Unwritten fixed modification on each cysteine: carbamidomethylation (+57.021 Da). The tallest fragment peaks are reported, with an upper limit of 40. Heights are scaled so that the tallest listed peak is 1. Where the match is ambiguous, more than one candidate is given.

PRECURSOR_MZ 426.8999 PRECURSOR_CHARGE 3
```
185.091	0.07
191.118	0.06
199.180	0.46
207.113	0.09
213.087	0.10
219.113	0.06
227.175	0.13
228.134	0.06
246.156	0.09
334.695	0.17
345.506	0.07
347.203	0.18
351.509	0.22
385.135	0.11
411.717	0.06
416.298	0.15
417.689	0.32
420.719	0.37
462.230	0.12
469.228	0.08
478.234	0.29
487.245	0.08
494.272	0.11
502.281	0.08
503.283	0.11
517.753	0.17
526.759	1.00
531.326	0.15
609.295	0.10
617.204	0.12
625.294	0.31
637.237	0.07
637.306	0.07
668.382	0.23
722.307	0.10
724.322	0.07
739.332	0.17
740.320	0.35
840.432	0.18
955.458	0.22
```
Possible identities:
  ILPDGDHDLKR: 99%
Modifications: none; Error: +4.0 ppm; Matched intensity: 62%; Neutral mass: 1277.678 Da; Order not fixed by the main ion series: G5-D6, L9-R11
Peak identities:
```
185.091	0.07 "internal-PD-CO"
191.118	0.06 "?"
199.180	0.46 "a2"
207.113	0.09 "?"
213.087	0.10 "internal-PD"
219.113	0.06 "?"
227.175	0.13 "b2"
228.134	0.06 "?"
246.156	0.09 "?"
334.695	0.17 "y5^2"
345.506	0.07 "?"
347.203	0.18 "?"
351.509	0.22 "y9^3"
385.135	0.11 "internal-PDGD"
411.717	0.06 "y7-H2O^2"
416.298	0.15 "y3"
417.689	0.32 "?"
420.719	0.37 "y7^2"
462.230	0.12 "?"
469.228	0.08 "y8-H2O^2"
478.234	0.29 "y8^2"
487.245	0.08 "?"
494.272	0.11 "internal-HDLK"
502.281	0.08 "?"
503.283	0.11 "?"
517.753	0.17 "y9-H2O^2"
526.759	1.00 "y9^2"
531.326	0.15 "y4"
609.295	0.10 "?"
617.204	0.12 "?"
625.294	0.31 "?"
637.237	0.07 "?"
637.306	0.07 "?"
668.382	0.23 "y5"
722.307	0.10 "?"
724.322	0.07 "?"
739.332	0.17 "?"
740.320	0.35 "?"
840.432	0.18 "y7"
955.458	0.22 "y8"
```

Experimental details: Taxonomy: Homo sapiens. Recorded for this sample: material: exosomes (extracellular vesicles) from AML blasts; clinical group: acute myeloid leukemia; method: LC-MS/MS, Q Exactive. The technique used to fragment the peptides was HCD.